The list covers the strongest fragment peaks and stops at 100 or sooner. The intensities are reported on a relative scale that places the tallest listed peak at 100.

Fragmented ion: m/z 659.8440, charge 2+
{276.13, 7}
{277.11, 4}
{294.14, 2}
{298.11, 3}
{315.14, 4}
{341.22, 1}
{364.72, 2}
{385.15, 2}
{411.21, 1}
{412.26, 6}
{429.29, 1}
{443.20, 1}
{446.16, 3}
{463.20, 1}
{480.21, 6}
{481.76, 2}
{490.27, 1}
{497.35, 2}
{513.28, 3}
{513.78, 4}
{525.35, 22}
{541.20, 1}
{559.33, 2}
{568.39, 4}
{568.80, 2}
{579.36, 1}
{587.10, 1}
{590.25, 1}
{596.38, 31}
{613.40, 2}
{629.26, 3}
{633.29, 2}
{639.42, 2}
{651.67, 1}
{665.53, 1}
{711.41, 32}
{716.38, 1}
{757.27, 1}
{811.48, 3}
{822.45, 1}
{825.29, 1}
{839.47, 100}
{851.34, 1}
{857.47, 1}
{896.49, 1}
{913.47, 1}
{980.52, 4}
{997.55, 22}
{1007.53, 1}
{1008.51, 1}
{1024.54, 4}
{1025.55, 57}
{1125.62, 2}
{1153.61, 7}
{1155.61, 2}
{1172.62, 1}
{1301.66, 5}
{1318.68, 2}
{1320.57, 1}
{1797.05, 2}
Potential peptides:
1. RLAALADQWQF (confidence 0.99)
Chemical formula: C61H91N17O16
Calculated mass: 1317.6830 Da
Explained intensity: 84%
Backbone bonds with an ion: 8 of 10
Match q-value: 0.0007
From protein: Spectrin alpha chain, non-erythrocytic 1 (SPTAN1, Q13813)
Precursor neutral mass: 1317.673 Da
Ion assignments:
839.47 → b8
1025.55 → b9
711.41 → b7
596.38 → b6
997.55 → a9
525.35 → b5
1153.61 → b10
276.13 → y2-H2O
412.26 → b4
480.21 → y3
277.11 → y2-NH3
315.14 → internal QW
568.39 → a6
811.48 → a8
513.28 → b9^2
497.35 → a5
294.14 → y2
1318.68 → precursor
568.80 → b10-NH3^2
822.45 → b8-NH3
341.22 → b3
463.20 → y3-NH3
1007.53 → b9-H2O
1008.51 → b9-NH3
579.36 → b6-NH3
443.20 → internal QWQ

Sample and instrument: The sample material stems from Homo sapiens. Sample details: material: pleural effusion cells; clinical group: epithelioid malignant pleural mesothelioma; extract: HLA class I peptides (W6/32 immunoprecipitation). The spectra come from peptides that were not subjected to protease digestion. MS instrument: Bruker Daltonics timsTOF series.